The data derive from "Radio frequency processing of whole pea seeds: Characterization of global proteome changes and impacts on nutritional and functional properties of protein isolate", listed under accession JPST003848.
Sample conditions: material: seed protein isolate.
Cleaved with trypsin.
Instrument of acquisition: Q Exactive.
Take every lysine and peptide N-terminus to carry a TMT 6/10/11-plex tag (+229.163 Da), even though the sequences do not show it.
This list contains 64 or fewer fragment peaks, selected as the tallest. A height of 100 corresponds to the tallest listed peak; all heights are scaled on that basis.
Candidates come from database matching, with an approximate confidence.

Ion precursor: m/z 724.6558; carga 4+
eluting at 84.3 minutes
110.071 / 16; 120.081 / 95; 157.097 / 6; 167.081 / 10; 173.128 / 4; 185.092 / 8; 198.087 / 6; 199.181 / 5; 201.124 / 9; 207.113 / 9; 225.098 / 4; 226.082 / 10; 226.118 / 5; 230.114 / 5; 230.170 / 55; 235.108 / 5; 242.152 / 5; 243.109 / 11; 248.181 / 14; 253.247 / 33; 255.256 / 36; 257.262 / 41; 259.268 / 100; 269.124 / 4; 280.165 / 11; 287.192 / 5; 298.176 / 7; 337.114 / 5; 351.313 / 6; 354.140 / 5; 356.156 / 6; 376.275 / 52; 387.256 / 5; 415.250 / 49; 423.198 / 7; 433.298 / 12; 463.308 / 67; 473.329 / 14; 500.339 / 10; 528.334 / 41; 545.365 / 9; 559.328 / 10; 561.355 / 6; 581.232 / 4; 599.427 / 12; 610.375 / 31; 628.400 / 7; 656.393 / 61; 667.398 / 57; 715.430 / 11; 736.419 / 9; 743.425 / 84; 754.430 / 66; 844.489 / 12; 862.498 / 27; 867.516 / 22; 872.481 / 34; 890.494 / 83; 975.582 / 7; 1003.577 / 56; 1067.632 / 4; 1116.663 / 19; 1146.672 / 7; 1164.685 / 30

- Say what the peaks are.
  376.28 y1
463.31 y2
610.38 y3
667.40 y4
754.43 y5
867.52 y6
1067.63 y8
1164.69 y9
287.19 b1
415.25 b2
528.33 b3
656.39 b4
743.43 b5
890.49 b6
1003.58 b7
1116.66 b8
736.42 y5-H2O
1146.67 y9-H2O
872.48 b6-H2O
387.26 a2
500.34 a3
628.40 a4
715.43 a5
862.50 a6
975.58 a7
157.10 internal PS-CO
167.08 internal PS-H2O
173.13 internal LS-CO
185.09 internal PS
201.12 internal LS
207.11 internal SF-CO
226.12 internal QP
230.11 internal TQ
235.11 internal SF
242.15 internal QL
243.11 internal QN
280.17 internal PSL-H2O
298.18 internal PSL
120.08 F immonium
230.17 cleaved tag

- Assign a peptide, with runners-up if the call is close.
  GQLQSFLLSGTQNQPSLLSGFSK, high

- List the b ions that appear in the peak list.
  b1, b2, b3, b4, b5, b6, b7 and b8.

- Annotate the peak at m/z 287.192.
  m/z 287.192 is b1: the first residue (G), charge 1+.

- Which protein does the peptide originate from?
  Cupin type-1 domain-containing protein (KIW84_033460, A0A9D5B356, Pisum sativum), residues 153 to 175 (not unique: other genes encoding it, 7).